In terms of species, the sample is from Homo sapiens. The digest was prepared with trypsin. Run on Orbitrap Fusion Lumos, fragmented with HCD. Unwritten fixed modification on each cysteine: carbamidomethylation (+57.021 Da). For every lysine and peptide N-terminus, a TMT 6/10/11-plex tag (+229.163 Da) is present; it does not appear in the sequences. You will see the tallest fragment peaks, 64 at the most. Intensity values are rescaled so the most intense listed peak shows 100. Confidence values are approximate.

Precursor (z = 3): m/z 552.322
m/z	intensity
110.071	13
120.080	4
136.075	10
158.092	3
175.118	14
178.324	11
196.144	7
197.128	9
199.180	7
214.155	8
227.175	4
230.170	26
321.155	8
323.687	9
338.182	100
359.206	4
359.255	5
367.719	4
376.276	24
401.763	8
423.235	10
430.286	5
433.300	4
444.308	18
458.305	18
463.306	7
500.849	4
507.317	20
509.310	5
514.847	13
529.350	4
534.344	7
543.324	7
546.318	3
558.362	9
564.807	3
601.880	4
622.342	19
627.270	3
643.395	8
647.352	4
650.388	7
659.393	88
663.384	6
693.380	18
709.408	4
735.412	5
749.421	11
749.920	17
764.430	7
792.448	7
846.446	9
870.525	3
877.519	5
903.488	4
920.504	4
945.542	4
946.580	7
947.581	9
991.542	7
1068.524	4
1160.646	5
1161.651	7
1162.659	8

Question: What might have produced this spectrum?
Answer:
- KGTGLLSSDYR	almost certain, 99%

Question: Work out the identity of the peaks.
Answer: 136.075 immonium Y, 158.092 y1-NH3, 175.118 y1, 199.180 int. LL-CO, 227.175 int. LL, 230.170 tag ion, 321.155 y2-NH3, 338.182 y2, 401.763 b4^2+, 458.305 b5^2+, 514.847 b6^2+, 546.318 p-H2O^3+, 558.362 b7^2+, 601.880 b8^2+, 627.270 y5, 650.388 b9-H2O^2+, 659.393 b9^2+, 1068.524 y10